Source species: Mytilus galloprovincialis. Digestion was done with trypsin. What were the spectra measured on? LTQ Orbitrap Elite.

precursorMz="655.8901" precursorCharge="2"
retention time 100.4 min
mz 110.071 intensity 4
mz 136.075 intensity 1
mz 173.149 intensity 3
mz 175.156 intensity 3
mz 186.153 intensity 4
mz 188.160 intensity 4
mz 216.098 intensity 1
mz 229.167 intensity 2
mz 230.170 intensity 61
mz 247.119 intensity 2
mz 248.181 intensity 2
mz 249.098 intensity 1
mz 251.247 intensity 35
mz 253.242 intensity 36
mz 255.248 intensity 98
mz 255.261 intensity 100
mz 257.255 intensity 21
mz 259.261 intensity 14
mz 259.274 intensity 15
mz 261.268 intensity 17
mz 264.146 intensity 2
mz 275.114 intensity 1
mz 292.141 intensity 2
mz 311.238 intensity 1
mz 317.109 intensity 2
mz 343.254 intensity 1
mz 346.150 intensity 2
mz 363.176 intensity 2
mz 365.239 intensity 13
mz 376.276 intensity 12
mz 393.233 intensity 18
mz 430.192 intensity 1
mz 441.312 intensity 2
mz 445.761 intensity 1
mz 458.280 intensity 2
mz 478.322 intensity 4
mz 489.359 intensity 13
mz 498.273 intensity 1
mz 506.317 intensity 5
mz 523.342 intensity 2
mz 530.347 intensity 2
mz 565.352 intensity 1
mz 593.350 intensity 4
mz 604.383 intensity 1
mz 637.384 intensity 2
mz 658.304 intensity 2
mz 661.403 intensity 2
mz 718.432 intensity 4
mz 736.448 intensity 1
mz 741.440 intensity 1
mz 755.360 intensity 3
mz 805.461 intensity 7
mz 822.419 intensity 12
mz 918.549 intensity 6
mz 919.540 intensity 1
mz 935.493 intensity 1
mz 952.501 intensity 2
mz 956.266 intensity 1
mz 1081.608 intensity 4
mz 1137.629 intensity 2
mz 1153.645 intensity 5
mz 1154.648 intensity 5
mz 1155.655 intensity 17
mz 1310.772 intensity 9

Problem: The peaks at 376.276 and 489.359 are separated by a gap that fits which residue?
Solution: The residue matching the gap of 113.083 is leucine or isoleucine (L/I), residue mass 113.084.

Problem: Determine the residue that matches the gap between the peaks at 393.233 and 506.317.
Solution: It works out to 113.084, which fits leucine or isoleucine (L/I) (residue mass 113.084).

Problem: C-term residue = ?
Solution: Lysine, i.e. K.

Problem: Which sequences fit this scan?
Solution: [+229.1629]-YLSGGDLK[+229.1629] (confidence 99%)

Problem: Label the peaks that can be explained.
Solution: 376.276 -> y1 +K[+229.1629] | 489.359 -> y2 +L | 604.383 -> y3 +D | 661.403 -> y4 +G | 718.432 -> y5 +G | 805.461 -> y6 +S | 918.549 -> y7 +L | 393.233 -> b1 +[+229.1629]-Y | 506.317 -> b2 +L | 593.350 -> b3 +S | 822.419 -> b6 +GGD | 365.239 -> a1 | 478.322 -> a2 | 565.352 -> a3 | 1310.772 -> precursor | 136.075 -> Y immonium | 230.170 -> intact tag

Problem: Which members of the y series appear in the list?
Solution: y1, y2, y3, y4, y5, y6 and y7.

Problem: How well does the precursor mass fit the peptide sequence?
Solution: With a calculated m/z of 655.8896, the error comes to +0.7 ppm.